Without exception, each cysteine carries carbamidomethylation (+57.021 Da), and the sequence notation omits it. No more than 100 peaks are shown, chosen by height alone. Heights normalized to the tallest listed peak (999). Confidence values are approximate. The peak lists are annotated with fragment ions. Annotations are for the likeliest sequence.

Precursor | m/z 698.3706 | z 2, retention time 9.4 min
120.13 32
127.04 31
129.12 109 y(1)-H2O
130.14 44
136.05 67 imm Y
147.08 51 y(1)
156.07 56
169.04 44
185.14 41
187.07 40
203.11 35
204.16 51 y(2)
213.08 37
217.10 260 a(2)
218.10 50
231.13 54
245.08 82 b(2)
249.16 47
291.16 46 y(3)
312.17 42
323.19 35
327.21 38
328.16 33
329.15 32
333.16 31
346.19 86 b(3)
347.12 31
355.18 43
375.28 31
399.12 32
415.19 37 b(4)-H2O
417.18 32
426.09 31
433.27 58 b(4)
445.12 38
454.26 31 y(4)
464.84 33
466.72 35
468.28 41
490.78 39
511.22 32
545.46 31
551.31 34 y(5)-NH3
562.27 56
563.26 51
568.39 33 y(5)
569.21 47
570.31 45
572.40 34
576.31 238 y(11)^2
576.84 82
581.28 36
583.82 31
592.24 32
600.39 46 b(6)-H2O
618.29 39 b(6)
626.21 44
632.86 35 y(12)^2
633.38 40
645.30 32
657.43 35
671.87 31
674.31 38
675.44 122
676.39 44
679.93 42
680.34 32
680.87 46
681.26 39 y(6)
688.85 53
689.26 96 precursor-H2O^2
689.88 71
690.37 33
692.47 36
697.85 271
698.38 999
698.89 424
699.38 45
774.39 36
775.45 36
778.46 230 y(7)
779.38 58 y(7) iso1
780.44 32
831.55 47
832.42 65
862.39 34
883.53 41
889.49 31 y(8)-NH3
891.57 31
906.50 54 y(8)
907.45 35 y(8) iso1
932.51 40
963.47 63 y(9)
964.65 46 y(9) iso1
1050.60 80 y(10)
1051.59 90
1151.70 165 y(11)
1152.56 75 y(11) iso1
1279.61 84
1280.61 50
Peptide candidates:
1) MITSGKPINYSGK (99%)
Theoretical neutral mass: 1394.7228 Da
Precursor mass error: +2.8 ppm
Intensity explained: 33%
Protein's organism: Nitrosopumilus maritimus

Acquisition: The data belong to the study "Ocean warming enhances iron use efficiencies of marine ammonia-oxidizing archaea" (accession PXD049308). Sample species: Nitrosopumilus maritimus SCM1. Experimental condition: strain: SCM1; material: whole cells; medium: trace metal clean medium with 1 mM ammonia. Digestion protease: trypsin. Source instrument: Orbitrap Fusion. Fragment masses are of low resolution, good to about 0.5 m/z.